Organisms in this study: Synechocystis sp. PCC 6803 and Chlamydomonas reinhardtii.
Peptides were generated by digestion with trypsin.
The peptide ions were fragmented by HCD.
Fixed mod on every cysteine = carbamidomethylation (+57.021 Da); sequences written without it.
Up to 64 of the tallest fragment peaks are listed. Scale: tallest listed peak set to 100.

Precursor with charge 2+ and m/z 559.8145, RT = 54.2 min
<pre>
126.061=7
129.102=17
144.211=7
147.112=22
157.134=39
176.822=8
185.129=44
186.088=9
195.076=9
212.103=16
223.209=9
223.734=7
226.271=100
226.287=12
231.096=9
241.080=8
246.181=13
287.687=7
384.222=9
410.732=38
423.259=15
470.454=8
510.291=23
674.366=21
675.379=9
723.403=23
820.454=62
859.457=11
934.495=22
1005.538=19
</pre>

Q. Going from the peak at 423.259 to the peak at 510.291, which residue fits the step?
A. The interval measures 87.032 and matches serine (S), residue mass 87.032.

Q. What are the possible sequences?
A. LANPNVSYLK
Probability: 99%

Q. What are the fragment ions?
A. {"y1-H2O": 129.102, "y1": 147.112, "a2": 157.134, "b2": 185.129, "int. AN": 186.088, "int. NP": 212.103, "y7 2+": 410.732, "y3": 423.259, "y4": 510.291, "y6": 723.403, "y7": 820.454, "y8": 934.495, "y9": 1005.538}

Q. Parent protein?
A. DNA-directed RNA polymerase subunit beta'' (rpoC2, Q7PCJ6, Chlamydomonas reinhardtii), residues 1872 to 1881.

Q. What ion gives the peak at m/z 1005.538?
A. m/z 1005.538 is identified as y9, representing the last 9 residues (ANPNVSYLK), charge 1+.